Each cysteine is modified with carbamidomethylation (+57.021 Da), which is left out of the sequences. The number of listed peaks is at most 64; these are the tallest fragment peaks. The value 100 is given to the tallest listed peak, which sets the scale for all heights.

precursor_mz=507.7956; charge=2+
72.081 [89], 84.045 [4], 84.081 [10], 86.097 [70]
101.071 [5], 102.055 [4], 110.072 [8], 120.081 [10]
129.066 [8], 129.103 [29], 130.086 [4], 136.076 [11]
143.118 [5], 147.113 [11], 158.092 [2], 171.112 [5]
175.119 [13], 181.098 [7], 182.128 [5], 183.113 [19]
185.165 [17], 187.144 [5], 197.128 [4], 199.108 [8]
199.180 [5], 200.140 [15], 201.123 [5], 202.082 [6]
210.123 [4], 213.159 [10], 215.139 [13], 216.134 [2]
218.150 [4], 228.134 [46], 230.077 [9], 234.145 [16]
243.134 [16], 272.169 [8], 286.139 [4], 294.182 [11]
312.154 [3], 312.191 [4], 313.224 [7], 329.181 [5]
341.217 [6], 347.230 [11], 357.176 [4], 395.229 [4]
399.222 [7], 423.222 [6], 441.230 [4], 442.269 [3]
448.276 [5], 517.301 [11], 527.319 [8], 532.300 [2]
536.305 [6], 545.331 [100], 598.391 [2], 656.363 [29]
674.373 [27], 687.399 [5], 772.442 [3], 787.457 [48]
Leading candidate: AGVLEPTISK [confident, 99%]
Elemental formula: C45H79N11O15 | Calculated monoisotopic mass: 1013.5757 Da | Precursor error: +0.9 ppm | Bond coverage: 8 of 9 | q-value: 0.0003 | Protein's organism: Verticillium dahliae | Precursor neutral mass: 1013.577 Da
Annotation: 545.331 is y5; 72.081 is Imm-V; 86.097 is Imm-L/I; 787.457 is y7; 228.134 is b3; 656.363 is y6-H2O; 129.103 is y1-H2O; 674.373 is y6; 183.113 is int(IS-H2O); 185.165 is int(VL-CO); 234.145 is y2; 243.134 is int(LE); 200.140 is a3; 215.139 is int(TI); 347.230 is y3; 147.113 is y1; 294.182 is int(PTI-H2O); 213.159 is int(VL); 84.081 is Imm-K-NH3; 527.319 is y5-H2O; 129.066 is b2; 199.108 is int(PT); 313.224 is a4; 399.222 is int(GVLE); 181.098 is int(PT-H2O); 341.217 is b4; 101.071 is a2; 448.276 is y4; 201.123 is int(IS); 187.144 is int(TI-CO); 171.112 is int(PT-CO); 130.086 is y1-NH3; 312.191 is int(PTI); 102.055 is Imm-E; 197.128 is int(TI-H2O); 210.123 is b3-H2O; 84.045 is Imm-E-H2O; 216.134 is y2-H2O

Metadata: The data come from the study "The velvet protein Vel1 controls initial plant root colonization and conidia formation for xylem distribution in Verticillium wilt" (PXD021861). The sample was taken from Verticillium dahliae JR2. Digestion of the proteins employed trypsin. Acquired on Q Exactive HF. Note that fragments of known charge are reported as if singly charged.